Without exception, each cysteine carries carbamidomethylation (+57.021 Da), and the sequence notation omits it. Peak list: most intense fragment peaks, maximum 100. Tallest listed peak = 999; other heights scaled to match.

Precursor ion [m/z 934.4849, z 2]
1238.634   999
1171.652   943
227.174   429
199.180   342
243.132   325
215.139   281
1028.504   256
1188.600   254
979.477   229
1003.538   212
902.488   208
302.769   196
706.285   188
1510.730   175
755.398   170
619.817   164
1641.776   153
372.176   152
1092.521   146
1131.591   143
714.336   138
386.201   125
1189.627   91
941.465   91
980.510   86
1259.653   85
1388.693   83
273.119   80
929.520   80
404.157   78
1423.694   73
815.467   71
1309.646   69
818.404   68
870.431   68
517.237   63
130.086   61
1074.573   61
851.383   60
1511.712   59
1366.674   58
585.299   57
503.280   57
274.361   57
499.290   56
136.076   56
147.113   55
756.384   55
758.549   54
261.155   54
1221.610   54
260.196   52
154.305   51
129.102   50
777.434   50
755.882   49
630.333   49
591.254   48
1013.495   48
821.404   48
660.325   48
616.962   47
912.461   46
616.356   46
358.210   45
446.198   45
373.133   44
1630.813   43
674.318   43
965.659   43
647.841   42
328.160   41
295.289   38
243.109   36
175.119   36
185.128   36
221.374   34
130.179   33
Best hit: IIMSGGAPLSADTHEQIK, 0.99
Mods: none
Elemental formula: C80H134N22O27S
Intensity explained: 40%
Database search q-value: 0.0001
Stretches of unproven order: P8-L9, T13-Q16
Ion assignments:
147.113 y1
260.196 y2
755.398 y6
870.431 y7
941.465 y8
1028.504 y9
1238.634 y11
619.817 y11^2
1309.646 y12
1366.674 y13
1423.694 y14
1510.730 y15
755.882 y15^2
1641.776 y16
821.404 y16^2
227.174 b2
358.210 b3
630.333 b7
129.102 y1-H2O
130.086 y1-NH3
499.290 y4-H2O
1221.610 y11-NH3
980.510 b11-H2O
199.180 a2
273.119 internal-SGGA
756.384 y15^2 iso1

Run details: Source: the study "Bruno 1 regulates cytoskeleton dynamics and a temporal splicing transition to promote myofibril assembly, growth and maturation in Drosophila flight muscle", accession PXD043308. Species: Drosophila melanogaster. Conditions of this sample: material: flight muscle. The protein sample was treated with trypsin for digestion. Peptides were fragmented with HCD and the spectra were recorded on Q Exactive HF.